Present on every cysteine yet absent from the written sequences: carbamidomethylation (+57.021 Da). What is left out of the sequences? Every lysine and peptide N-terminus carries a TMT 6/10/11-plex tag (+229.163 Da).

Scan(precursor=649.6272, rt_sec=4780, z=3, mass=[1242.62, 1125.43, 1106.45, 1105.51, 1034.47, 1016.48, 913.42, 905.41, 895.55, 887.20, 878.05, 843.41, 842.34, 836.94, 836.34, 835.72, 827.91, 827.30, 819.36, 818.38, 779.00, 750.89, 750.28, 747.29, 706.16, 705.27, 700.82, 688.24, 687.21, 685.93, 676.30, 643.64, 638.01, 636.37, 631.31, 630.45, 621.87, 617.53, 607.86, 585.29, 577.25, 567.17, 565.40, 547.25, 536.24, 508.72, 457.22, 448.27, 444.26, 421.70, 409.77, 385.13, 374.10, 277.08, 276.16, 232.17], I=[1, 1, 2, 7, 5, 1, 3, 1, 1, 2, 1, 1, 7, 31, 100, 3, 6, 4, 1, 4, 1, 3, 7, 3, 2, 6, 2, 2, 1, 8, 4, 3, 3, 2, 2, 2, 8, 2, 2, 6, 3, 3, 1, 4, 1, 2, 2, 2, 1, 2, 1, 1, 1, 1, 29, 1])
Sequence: MADEAASEAHQEGDTR (prob. 0.99)
Calculated mass: 1945.8639 Da; Precursor error: -2.1 ppm; Matched intensity: 71%; Bond coverage: 10 of 15; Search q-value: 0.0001
Marked peaks: y2 276.16, y7++ 421.70, y8++ 457.22, b3 547.25, y5 577.25, b10++ 621.87, precursor-H2O+++ 643.64, b4 676.30, b11++ 685.93, y13++ 700.82, y6 705.27, y6 iso1 706.16, b5 747.29, b12++ 750.28, b6 818.38, b6 iso1 819.36, b14-H2O++ 827.30, b14++ 836.34, y7 842.34, y7 iso1 843.41, y8 913.42, b8 1034.47, b9 1105.51, b9 iso1 1106.45

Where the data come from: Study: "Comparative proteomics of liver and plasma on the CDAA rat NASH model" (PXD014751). The sample comes from Rattus norvegicus. Peptides were generated by digestion with trypsin. Mass spectrometer Orbitrap Fusion Lumos, fragmentation CID. MS2 resolution: low (0.5 m/z tolerance).